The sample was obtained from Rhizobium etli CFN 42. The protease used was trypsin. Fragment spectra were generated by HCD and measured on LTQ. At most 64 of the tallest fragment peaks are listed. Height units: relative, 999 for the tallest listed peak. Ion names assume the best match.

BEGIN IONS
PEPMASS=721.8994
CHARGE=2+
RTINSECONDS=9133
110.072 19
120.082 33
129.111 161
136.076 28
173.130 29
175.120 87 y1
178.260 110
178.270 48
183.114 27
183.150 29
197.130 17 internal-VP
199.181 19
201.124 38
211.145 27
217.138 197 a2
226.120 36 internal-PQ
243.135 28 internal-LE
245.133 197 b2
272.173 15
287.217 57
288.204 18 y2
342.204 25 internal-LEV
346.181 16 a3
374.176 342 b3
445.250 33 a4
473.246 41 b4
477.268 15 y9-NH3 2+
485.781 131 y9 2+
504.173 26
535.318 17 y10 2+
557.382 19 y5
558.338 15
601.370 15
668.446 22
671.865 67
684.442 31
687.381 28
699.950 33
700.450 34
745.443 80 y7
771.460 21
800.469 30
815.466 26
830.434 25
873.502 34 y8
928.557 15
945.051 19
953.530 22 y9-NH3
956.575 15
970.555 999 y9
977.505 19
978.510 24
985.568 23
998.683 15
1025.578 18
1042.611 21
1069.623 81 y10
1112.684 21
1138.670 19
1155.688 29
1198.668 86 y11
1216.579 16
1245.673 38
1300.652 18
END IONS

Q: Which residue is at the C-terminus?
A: Arginine, R.

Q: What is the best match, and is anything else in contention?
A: MLEVPQGMGVILR
Chance of being right: 99%
Not ruled out: -

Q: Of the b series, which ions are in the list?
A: b2, b3 and b4.